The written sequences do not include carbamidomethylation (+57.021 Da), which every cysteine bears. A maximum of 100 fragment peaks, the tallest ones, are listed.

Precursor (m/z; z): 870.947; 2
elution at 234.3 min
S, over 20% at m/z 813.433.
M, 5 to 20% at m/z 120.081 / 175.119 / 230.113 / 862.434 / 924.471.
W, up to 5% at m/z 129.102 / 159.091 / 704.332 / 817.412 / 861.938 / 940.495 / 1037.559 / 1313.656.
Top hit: DGVRFELPQVFFMR
How sure: very likely, 90%
Lower-ranked matches: none
Chemical formula: C81H121N21O20S | Theoretical neutral mass: 1739.8817 Da | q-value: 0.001 | Species: Pseudomonas putida | Precursor neutral mass: 1739.879 Da | Order not shown by the fragments: G2-R4, F5-E6, P8-M13
Peak labels: 175.119: y1, 924.471: y7, 1037.559: y8, 1313.656: y10, 813.433: y13^2, 704.332: b6, 817.412: b7, 861.938: p-H2O^2, 862.434: p-NH3^2, 120.081: Imm-F

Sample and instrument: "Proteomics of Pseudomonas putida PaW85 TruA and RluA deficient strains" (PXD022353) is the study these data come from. The origin of the sample is Pseudomonas putida KT2440. The sample: strain: PaW85 (KT2440 isogenic); material: whole cells; genotype: truA deletion; medium: M9 glucose + casamino acids; time: mid-log phase. The proteins had been digested by trypsin. Measured on LTQ Orbitrap XL.